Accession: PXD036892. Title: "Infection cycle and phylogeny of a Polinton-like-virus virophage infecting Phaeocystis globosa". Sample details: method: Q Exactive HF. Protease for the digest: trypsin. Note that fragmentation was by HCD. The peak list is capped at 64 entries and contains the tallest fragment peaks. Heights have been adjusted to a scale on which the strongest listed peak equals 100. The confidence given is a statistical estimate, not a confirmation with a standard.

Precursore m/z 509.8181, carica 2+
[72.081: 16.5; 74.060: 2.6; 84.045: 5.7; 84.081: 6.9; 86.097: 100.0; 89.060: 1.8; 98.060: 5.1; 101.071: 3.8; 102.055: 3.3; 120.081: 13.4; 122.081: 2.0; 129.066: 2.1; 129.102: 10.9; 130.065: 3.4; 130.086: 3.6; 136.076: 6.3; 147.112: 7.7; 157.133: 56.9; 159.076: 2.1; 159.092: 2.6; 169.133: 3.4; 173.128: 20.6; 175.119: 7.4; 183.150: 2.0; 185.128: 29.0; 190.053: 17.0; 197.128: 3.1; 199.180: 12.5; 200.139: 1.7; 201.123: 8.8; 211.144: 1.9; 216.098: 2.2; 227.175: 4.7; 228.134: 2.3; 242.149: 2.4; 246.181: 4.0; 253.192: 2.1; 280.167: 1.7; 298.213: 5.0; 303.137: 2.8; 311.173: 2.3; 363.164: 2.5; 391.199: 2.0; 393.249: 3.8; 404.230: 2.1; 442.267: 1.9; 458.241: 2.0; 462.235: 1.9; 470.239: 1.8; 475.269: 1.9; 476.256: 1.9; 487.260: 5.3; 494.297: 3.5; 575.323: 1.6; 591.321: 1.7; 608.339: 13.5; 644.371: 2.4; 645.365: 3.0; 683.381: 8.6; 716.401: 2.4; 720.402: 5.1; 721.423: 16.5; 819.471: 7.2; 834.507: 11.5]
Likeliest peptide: ALLLNTFVK
Probability correct: 99%
Molecular formula: C49H83N11O12
Theoretical neutral mass: 1017.6223 Da
Error: -0.6 ppm
Bonds covered: 7 of 8
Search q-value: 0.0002
Measured neutral mass: 1017.622 Da
Interpreted peaks: [(72.08, "imm V"), (74.06, "imm T"), (84.08, "imm K-NH3"), (86.10, "imm L/I"), (120.08, "imm F"), (129.10, "y1-H2O+"), (130.09, "y1-NH3+"), (147.11, "y1+"), (157.13, "a2+"), (185.13, "b2+"), (199.18, "internal LL-CO"), (200.14, "internal LN-CO"), (216.10, "internal NT"), (227.18, "internal LL"), (228.13, "internal LN"), (246.18, "y2+"), (298.21, "b3+"), (363.16, "internal NTF"), (393.25, "y3+"), (442.27, "internal LLNT"), (462.24, "internal NTFV"), (494.30, "y4+"), (608.34, "y5+"), (721.42, "y6+"), (834.51, "y7+")]